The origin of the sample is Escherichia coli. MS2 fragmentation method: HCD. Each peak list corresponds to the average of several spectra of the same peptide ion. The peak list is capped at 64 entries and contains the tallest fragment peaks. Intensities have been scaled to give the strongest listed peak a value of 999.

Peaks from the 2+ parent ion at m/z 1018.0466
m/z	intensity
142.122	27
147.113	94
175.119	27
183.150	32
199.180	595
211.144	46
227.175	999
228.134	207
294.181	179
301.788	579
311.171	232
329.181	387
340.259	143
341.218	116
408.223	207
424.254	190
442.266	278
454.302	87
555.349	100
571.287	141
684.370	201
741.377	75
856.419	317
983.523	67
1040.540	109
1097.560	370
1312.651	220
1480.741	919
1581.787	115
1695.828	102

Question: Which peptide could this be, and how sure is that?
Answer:
1. ILINTPASQGGI[Methyl]GDLYNFK (very high, 99%)

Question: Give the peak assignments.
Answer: 227.175 [b2] | 1480.741 [y14] | 199.180 [a2] | 329.181 [internal-INT] | 1097.560 [y10] | 856.419 [y7] | 442.266 [internal-LINT] | 311.171 [internal-INT-H2O] | 1312.651 [y12] | 228.134 [internal-IN] | 408.223 [y3] | 684.370 [y5] | 294.181 [y2] | 340.259 [b3] | 571.287 [y4] | 341.218 [internal-LIN] | 1581.787 [y15] | 1040.540 [y9] | 1695.828 [y16] | 555.349 [b5] | 147.113 [y1] | 454.302 [b4] | 983.523 [y8]

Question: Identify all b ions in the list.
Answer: b2, b3, b4 and b5.

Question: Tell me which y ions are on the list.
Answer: y1, y2, y3, y4, y5, y7, y8, y9, y10, y12, y14, y15 and y16.

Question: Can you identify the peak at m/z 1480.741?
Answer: Identity of m/z 1480.741: y14 - the last 14 residues (PASQGGIGDLYNFK), charge 1+.

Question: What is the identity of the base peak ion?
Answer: m/z 227.175, ion b2, the first 2 residues (IL), charge 1+.